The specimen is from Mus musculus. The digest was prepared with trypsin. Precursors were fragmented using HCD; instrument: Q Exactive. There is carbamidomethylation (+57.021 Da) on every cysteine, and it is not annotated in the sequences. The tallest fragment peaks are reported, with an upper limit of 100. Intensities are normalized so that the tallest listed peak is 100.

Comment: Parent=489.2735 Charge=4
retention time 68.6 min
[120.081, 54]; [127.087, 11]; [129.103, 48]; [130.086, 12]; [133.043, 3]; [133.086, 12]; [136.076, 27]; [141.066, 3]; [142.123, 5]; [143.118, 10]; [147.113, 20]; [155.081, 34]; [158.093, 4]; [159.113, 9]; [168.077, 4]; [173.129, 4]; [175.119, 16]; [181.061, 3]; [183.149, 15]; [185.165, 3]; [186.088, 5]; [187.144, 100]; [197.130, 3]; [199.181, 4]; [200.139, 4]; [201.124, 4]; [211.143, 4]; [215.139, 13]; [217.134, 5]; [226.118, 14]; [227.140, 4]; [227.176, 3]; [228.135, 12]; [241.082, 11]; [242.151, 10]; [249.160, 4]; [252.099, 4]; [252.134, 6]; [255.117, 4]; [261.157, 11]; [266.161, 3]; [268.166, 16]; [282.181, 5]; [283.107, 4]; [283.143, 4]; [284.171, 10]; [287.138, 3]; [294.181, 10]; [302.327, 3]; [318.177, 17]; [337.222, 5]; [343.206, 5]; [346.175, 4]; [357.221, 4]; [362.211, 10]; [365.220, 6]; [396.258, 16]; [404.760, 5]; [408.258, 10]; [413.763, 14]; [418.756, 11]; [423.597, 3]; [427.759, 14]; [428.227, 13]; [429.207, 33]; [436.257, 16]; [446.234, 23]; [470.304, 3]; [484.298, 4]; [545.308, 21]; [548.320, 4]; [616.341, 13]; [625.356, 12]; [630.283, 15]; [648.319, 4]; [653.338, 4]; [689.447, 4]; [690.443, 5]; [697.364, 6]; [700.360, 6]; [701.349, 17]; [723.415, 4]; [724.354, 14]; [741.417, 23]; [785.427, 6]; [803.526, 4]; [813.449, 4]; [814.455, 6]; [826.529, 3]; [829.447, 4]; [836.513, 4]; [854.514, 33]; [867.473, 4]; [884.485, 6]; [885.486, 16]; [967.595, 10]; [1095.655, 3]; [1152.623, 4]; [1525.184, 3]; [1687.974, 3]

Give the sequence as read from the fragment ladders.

The precursor at m/z 489.2735, charge 4+, has a neutral mass of 1953.065 Da.

y ladder as read from the C-terminus, with water plus a proton (19.018) as the base:
y1 147.113: +128.095 = K
y2 261.157: +114.044 = N
y3 318.177: +57.020 = G
y4 446.234: +128.057 = Q
y5 545.308: +99.074 = V
y6 616.341: +71.033 = A
From the end of the y ladder to the whole peptide (MH+): 1337.73 = a gap that this step does not resolve

Series: b; read from: N-terminus; start: a proton (1.007):
b2 155.081: +154.074 = tentatively G + P, order unknown
b3 268.166: +113.085 = L/I
b4 396.258: +128.092 = K
b? 741.417: +345.159 = a gap that this step does not resolve
b? 854.514: +113.097 = L/I
b? 967.595: +113.081 = L/I
b? 1095.655: +128.060 = Q

The complement of y 616.341 lies 243.08 from b 1095.655: tentatively D + Q, or E + N, or G + W, order unknown

Putting the steps together: (154.074 Da)LK(345.159 Da)LLQ(243.08 Da)AVQGNK. This is not a full sequence. Each L may be isoleucine.

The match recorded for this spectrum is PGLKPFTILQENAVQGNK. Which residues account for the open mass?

154.074 Da is PG, whose residues add up to 154.074.
345.159 Da is PFT, whose residues add up to 345.169.
243.08 Da is EN, whose residues add up to 243.086.
Total: 1953.068 Da calculated, 1953.065 Da from the precursor.

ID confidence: high
Annotated peaks: immonium F 120.081; a2 127.087; y1-H2O 129.103; y1-NH3 130.086; y1 147.113; b2 155.081; y2 261.157; b3 268.166; y3 318.177; int. PFT 346.175; b7-H2O 2+ 362.211; b4 396.258; b8-H2O 2+ 418.756; b8 2+ 427.759; y4-H2O 428.227; y4-NH3 429.207; y4 446.234; b9 2+ 484.298; y5 545.308; y6 616.341; b7-H2O 723.415; b7 741.417; b8-H2O 836.513; b8 854.514; b9 967.595; b10 1095.655